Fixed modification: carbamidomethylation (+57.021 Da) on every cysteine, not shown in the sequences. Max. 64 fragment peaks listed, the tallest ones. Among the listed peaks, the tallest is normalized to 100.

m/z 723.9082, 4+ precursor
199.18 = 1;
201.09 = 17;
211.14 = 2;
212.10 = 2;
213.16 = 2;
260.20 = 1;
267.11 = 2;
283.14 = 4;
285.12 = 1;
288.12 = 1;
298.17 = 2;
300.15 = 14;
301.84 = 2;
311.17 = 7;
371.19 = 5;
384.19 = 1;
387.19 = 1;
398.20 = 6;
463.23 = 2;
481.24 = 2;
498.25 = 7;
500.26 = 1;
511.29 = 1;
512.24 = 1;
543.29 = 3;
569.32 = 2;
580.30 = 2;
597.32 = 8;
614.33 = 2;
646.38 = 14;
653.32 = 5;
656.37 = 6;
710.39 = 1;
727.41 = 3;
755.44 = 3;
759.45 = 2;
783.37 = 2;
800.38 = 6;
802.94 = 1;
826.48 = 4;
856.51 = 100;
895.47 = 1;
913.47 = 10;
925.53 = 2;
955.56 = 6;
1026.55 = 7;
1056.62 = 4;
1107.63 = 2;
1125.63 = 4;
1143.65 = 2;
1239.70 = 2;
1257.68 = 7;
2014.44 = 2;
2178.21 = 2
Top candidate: AEVAPNAFILVISNPVNSTVPISAEVLK [99%]
Precursor mass error: +1.0 ppm
Share of listed intensity explained: 87%
Cleavages seen: 17 of 27
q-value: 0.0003
Protein match: Malate dehydrogenase (SMACR_07106, A0A8S8ZPP0)
Protein positions: 107-134
Protein's organism: Sordaria macrospora
Neutral mass: 2891.604 Da
Cleavage: one end was not made by the enzyme
Explained peaks: 260.20 -> y2 | 646.38 -> y6 | 759.45 -> y7 | 856.51 -> y8 | 955.56 -> y9 | 1056.62 -> y10 | 1143.65 -> y11 | 1257.68 -> y12 | 727.41 -> y14(2+) | 201.09 -> b2 | 300.15 -> b3 | 371.19 -> b4 | 653.32 -> b7 | 800.38 -> b8 | 913.47 -> b9 | 1026.55 -> b10 | 1125.63 -> b11 | 1239.70 -> y12-18 | 925.53 -> y18-17(2+) | 783.37 -> b8-17 | 895.47 -> b9-18 | 1107.63 -> b11-18 | 211.14 -> int PI | 212.10 -> int PN | 213.16 -> int LV | 283.14 -> int APN | 288.12 -> int SAE | 298.17 -> int TVP | 311.17 -> int NPV | 398.20 -> int SNPV | 498.25 -> int PISAE | 597.32 -> int PISAEV | 656.37 -> int PNAFIL

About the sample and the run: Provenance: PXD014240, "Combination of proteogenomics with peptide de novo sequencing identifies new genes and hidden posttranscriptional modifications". Sampled organism(s): Sordaria macrospora. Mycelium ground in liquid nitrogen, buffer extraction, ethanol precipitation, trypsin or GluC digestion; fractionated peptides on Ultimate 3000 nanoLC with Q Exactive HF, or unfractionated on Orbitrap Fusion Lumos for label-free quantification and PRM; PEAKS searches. Sample conditions: strain: R19027 (wild type); genotype: wild type; genome: PRJNA391581; material: mycelium; time: 7 days; medium: BMM liquid medium; method: trypsin digestion, pH 8. The peptides come from proteins digested with trypsin.